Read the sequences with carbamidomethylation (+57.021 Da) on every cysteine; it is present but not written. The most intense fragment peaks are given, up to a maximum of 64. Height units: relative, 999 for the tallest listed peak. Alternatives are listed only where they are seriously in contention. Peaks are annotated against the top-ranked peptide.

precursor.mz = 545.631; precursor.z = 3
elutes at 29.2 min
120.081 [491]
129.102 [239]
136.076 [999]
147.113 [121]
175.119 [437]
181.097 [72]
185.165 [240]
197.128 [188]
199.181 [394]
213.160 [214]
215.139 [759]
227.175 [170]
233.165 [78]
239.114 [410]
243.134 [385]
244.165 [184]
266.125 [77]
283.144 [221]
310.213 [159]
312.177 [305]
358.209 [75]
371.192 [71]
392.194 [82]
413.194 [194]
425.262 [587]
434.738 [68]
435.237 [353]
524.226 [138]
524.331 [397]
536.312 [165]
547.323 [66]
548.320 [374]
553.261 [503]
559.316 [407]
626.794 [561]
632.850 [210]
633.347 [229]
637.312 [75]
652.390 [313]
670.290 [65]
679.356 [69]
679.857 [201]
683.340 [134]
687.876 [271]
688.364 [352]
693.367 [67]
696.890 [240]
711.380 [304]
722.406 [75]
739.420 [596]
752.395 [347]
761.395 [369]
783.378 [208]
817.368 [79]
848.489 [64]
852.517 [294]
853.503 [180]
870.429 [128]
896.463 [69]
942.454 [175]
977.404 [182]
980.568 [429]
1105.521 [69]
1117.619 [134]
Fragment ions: y1 +R 175.12, y2 +H 312.18, y3 +L 425.26, y4 +V 524.33, y5 +Q 652.39, y6 +S 739.42, y8 +QL 980.57, y9 +H 1117.62, y9(2+) 559.32, y10(2+) +F 632.85, y12(2+) +EQ 761.40, b2 +LE 243.13, b3 +Q 371.19, b6 +FHQ 783.38, b6(2+) 392.19, b7 +L 896.46, y11-H2O(2+) 687.88, y11-NH3(2+) 688.36, y12-H2O(2+) 752.40, b5-H2O 637.31, a2 215.14, VL-CO internal 185.17, VL internal 213.16, HQ internal 266.13, QFH internal 413.19, Imm-F 120.08, y10(2+) isotope 633.35
Call: LEQFHQLSQVLHR, high
Modified residues: none
Formula: C73H115N23O20
Theoretical neutral mass: 1633.8689 Da
Share of listed intensity explained: 51%
Source protein: Anaphase-promoting complex subunit 2 (ANAPC2, Q9UJX6)
Protein positions: 237-249
Protein's organism: Homo sapiens
Neutral mass: 1633.871 Da
Order not fixed by the main ion series: none

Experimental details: The sample material stems from Homo sapiens. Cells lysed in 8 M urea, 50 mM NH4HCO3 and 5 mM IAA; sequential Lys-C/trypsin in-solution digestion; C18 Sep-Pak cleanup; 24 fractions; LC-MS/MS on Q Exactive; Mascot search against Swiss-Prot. Sample conditions: run type: fraction series; strain: Hep3B; material: cells; health: hepatocellular carcinoma; method: Q Exactive, data-dependent LC-MS/MS; fraction: fraction 15. Fragmentation method: HCD.